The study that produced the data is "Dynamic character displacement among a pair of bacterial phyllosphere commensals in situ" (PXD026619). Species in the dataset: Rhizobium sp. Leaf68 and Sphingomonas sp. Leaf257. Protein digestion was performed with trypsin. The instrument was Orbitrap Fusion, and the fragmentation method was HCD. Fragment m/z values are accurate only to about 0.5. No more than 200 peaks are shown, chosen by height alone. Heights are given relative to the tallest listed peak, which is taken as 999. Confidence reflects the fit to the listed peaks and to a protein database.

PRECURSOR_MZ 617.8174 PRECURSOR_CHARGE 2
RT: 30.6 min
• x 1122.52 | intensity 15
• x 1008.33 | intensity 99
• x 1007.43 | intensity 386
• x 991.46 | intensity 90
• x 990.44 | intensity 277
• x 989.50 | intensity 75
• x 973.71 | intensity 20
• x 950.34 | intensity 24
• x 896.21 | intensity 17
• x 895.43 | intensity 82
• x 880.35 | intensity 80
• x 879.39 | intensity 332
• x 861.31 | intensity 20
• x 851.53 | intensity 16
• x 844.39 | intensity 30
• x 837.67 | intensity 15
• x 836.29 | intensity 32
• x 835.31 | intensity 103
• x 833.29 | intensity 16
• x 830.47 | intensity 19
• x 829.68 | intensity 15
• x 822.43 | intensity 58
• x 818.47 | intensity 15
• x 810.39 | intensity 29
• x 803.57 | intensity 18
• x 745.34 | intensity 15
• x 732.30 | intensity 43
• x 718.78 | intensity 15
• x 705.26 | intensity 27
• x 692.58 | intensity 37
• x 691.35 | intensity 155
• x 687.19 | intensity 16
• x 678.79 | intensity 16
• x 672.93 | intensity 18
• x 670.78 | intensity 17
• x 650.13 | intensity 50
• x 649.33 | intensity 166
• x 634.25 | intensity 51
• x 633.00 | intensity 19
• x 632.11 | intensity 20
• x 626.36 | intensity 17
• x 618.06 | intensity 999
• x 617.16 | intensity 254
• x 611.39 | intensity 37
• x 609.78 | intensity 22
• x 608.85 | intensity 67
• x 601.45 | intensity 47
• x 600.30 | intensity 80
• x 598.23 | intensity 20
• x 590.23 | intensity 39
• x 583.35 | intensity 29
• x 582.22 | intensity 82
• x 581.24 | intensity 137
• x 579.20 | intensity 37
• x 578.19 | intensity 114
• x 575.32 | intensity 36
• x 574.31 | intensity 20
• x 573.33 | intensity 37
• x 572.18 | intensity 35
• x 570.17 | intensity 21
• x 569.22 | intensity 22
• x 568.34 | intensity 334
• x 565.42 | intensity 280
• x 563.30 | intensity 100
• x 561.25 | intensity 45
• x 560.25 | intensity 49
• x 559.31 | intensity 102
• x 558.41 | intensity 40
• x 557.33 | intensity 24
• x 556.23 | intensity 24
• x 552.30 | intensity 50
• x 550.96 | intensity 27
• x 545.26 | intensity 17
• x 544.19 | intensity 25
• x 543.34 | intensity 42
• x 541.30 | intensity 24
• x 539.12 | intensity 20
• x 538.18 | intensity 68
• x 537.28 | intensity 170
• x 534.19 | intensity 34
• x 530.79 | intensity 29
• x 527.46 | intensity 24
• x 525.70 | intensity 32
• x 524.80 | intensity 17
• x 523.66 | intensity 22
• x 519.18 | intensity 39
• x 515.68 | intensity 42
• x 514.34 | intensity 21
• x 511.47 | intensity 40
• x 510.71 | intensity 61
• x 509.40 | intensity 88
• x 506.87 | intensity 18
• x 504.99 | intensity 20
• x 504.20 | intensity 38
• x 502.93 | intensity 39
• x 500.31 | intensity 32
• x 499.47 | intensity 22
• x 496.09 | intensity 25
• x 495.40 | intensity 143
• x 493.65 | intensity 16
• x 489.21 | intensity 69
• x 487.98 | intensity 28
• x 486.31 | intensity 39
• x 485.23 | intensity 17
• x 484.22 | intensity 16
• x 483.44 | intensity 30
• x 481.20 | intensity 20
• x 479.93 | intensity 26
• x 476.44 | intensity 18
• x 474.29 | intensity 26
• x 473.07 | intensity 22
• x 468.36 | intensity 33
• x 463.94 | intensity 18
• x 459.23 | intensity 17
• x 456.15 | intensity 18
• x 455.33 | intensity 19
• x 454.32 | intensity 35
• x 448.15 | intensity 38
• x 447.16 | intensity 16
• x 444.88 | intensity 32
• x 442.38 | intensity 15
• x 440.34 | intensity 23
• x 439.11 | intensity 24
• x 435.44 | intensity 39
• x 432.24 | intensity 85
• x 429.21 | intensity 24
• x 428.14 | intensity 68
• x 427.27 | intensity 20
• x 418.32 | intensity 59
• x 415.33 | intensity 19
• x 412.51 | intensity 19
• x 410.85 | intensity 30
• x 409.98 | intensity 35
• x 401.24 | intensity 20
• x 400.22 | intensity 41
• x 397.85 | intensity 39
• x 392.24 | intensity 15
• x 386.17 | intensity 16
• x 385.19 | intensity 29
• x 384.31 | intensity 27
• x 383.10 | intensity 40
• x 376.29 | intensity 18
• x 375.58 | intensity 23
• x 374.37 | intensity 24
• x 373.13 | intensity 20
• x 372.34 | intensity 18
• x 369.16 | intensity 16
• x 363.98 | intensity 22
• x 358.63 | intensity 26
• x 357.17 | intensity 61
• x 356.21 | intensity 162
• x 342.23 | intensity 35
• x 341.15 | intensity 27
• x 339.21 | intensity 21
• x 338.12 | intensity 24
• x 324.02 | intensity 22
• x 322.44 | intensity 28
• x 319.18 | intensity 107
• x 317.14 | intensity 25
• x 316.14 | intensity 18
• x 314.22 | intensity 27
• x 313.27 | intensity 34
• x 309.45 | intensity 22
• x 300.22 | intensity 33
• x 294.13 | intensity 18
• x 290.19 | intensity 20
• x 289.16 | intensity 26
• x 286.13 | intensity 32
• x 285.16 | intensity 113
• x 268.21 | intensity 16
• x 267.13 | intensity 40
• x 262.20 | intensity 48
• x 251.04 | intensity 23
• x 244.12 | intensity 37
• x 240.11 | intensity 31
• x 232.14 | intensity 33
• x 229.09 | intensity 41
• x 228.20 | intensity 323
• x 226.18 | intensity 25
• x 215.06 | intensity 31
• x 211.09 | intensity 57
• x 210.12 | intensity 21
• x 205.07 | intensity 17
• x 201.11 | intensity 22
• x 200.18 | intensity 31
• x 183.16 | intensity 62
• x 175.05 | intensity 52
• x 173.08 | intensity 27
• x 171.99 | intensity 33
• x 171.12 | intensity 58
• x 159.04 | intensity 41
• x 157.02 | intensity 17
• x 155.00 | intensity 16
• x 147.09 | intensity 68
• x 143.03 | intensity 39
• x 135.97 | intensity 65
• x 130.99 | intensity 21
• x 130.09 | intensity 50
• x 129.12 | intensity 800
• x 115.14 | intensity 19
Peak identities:
147.09,y1 +K
262.20,y2 +D
319.18,y3 +G
432.24,y4 +L
563.30,y5 +M
691.35,y7 +GA
822.43,y8 +M
879.39,y9 +G
1007.43,y10 +Q
568.34,y11++ +K
228.20,b2 +VK
356.21,b3 +Q
129.12,y1-H2O
989.50,y10-H2O
990.44,y10-NH3
495.40,y10-H2O++
559.31,y11-H2O++
210.12,b2-H2O
200.18,a2
608.85,prec-H2O++
880.35,y9 iso1
991.46,y10-NH3 iso1
1008.33,y10 iso1
Best match: VKQGMGAMLGDK [confident]
Theoretical neutral mass: 1233.6210 Da
Matched intensity: 35%
Cleavages seen: 10 of 11
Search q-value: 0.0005
Observed mass: 1233.620 Da
Residues whose order the peaks leave open: G6-A7